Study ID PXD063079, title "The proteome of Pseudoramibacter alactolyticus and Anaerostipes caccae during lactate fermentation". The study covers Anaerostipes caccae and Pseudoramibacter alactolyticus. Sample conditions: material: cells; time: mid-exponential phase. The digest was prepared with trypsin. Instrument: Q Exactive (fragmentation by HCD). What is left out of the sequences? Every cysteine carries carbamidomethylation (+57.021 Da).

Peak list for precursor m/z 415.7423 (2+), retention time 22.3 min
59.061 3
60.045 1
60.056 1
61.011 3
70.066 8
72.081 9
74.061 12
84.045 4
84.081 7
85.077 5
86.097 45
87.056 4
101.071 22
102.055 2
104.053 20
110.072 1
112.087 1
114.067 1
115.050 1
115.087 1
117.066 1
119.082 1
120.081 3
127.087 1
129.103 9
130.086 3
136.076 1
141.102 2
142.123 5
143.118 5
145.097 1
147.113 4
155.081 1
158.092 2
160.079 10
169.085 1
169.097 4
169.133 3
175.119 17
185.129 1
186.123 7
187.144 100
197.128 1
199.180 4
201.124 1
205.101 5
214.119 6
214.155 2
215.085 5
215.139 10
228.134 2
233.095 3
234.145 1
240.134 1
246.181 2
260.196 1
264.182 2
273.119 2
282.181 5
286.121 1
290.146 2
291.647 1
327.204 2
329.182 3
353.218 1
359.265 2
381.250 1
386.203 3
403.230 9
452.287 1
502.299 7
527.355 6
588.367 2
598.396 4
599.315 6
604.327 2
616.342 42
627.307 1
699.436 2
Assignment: TINVLDR (0.99)
PTMs: none | Monoisotopic mass: 829.4658 Da | Precursor error: +5.1 ppm | Cleavages seen: 5 of 6 | Source protein: Pyruvate:ferredoxin oxidoreductase (nifJ, B0MBA7)
Assigned peaks:
72.081,immonium V
74.061,a1
86.097,immonium L/I
87.056,immonium N
112.087,immonium R-NH3
158.092,y1-NH3
175.119,y1
186.123,internal-NV-CO
187.144,a2
197.128,b2-H2O
214.119,internal-NV
215.139,b2
228.134,internal-IN
273.119,y2-NH3
290.146,y2
327.204,internal-INV
329.182,b3
386.203,y3-NH3
403.230,y3
502.299,y4
599.315,y5-NH3
616.342,y5